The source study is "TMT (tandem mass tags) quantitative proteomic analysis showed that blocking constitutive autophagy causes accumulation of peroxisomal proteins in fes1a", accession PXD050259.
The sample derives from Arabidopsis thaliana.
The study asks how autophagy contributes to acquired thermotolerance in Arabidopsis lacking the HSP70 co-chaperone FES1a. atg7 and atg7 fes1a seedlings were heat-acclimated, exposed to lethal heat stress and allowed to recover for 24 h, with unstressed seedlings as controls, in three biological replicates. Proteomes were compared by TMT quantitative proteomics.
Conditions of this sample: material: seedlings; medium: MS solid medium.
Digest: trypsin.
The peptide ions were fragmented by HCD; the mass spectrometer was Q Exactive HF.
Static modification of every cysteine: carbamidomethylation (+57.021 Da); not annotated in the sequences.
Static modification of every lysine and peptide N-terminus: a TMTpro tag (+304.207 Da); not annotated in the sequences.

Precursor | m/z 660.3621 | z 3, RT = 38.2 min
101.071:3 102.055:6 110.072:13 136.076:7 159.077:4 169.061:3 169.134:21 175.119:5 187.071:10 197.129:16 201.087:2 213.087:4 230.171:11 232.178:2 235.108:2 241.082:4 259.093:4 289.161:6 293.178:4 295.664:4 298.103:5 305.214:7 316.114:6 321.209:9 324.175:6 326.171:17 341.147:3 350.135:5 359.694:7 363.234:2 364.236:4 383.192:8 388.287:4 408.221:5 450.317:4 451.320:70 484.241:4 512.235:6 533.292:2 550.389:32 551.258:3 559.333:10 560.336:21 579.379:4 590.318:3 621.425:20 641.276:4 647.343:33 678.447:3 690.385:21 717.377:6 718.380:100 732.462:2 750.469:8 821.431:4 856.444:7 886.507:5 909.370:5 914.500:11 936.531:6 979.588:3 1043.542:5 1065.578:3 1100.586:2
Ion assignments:
451.320	y1
550.389	y2
621.425	y3
750.469	y4
936.531	y6
1065.578	y7
590.318	b5
647.343	b6
718.380	b7
914.500	b9
1043.542	b10
732.462	y4-18
690.385	a7
886.507	a9
159.077	internal-EG-28
169.061	internal-EG-18
169.134	internal-PV-28
187.071	internal-EG
197.129	internal-PV
201.087	internal-EA
241.082	internal-EE-18
259.093	internal-EE
298.103	internal-EGE-18
316.114	internal-EGE
326.171	internal-PVE
383.192	internal-PVEG
512.235	internal-PVEGE
641.276	internal-PVEGEE
102.055	Imm-E
305.214	intact tag
Matches:
- GGGGGGAPVEGEEAVK	very strong, 99%
PTMs: only the fixed ones
Precursor error: +1.4 ppm
Cleavages seen: 9 of 15
Protein's organism: Arabidopsis thaliana
Measured neutral mass: 1978.064 Da